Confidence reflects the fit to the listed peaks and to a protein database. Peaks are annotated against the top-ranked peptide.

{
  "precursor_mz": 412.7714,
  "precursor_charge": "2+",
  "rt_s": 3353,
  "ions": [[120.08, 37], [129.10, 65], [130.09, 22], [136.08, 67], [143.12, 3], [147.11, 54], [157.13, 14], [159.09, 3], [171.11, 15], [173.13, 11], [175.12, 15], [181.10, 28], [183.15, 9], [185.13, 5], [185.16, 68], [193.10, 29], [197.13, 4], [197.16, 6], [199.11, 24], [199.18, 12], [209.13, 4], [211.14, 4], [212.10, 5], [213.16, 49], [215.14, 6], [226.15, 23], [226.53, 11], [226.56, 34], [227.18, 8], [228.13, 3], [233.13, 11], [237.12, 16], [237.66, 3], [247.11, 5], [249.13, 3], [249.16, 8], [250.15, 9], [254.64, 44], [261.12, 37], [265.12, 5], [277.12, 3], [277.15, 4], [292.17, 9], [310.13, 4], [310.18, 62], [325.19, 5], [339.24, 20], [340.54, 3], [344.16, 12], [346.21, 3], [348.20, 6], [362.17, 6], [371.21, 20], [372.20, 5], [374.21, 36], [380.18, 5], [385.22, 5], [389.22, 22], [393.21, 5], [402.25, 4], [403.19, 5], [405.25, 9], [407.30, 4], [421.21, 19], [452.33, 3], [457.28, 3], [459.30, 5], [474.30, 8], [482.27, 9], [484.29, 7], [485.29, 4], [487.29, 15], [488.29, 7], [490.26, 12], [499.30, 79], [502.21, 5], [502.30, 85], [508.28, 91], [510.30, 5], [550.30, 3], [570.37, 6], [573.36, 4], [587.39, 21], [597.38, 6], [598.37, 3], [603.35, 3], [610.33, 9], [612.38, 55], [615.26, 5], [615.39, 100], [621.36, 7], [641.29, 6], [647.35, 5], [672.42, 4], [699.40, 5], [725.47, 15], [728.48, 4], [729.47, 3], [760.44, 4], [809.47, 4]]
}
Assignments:
y1: 175.12
a2: 185.16
b2: 213.16
y4(2+): 250.15
y3-NH3: 385.22
y3: 402.25
y4-NH3: 482.27
y4: 499.30
y5: 612.38
y6: 725.47
Peptide call: VLLPNIR
Probability: 95%
PTMs: none; Molecular formula: C38H69N11O9; Error: +0.3 ppm; Protein match: ABC-type spermidine/putrescine transport system, permease component I (Ferpe_0170, H9U9X8); Position in protein: 202-208; Residues whose order the peaks leave open: N5-I6
Looks chimeric with: KPYILLPTYK (3+), giving y1 147.11, b2 226.15, y2 310.18, b3 389.22, b4 502.30, y4 508.28, b5 615.39, y5 621.36, b6 728.48

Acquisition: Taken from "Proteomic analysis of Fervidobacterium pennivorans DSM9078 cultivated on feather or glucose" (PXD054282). Origin (species): Fervidobacterium pennivorans DSM 9078. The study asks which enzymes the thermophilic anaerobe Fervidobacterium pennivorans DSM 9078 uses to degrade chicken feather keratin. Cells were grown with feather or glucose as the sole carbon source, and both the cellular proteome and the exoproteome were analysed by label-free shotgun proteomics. Proteins were subjected to digestion with trypsin. Acquisition instrument: Orbitrap Exploris 480.